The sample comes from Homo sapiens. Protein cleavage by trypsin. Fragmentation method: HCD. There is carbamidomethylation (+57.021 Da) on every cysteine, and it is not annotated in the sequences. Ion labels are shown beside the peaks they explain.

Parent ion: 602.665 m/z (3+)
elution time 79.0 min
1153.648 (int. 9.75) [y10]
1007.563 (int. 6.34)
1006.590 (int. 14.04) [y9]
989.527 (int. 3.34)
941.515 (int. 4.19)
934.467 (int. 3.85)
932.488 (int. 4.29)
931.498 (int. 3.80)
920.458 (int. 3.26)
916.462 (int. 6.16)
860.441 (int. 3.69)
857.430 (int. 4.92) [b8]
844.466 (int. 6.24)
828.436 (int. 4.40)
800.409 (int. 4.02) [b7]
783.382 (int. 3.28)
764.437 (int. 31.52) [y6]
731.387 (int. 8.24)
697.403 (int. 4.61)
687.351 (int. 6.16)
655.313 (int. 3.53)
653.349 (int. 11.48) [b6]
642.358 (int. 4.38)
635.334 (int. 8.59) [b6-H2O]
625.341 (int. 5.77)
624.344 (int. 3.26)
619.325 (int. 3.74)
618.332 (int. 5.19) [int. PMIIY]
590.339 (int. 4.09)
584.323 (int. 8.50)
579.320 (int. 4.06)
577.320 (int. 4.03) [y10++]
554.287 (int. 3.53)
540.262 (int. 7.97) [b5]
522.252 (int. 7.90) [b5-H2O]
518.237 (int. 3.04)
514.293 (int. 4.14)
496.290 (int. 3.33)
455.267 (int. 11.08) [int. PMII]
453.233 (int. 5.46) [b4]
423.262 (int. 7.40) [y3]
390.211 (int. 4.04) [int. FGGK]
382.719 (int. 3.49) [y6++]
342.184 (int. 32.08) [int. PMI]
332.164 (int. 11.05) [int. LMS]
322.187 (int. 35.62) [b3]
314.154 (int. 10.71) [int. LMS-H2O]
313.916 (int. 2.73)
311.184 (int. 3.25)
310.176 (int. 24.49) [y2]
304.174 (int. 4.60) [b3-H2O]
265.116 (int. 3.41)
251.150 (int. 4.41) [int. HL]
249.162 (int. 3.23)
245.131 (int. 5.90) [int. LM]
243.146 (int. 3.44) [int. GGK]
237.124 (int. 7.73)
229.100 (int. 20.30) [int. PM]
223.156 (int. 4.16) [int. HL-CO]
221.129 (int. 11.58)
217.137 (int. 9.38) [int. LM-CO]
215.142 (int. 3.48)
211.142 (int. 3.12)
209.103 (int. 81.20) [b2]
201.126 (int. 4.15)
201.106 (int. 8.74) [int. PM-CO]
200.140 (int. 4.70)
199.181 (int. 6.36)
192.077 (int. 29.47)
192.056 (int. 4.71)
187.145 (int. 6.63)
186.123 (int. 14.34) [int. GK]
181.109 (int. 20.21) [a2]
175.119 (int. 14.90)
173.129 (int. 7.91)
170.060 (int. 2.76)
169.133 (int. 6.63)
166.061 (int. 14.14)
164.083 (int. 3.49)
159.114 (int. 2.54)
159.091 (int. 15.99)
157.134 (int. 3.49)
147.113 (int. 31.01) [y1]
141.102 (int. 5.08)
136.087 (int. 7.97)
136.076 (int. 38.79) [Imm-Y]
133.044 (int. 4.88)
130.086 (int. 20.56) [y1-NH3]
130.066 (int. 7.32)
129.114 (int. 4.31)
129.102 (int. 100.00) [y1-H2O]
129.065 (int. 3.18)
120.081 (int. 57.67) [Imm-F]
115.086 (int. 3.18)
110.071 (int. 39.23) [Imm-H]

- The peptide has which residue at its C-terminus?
  Residue: lysine (K).

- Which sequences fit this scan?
  1. AHLMSLFGGKPMIIYK: 0.99

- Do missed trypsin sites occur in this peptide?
  None present.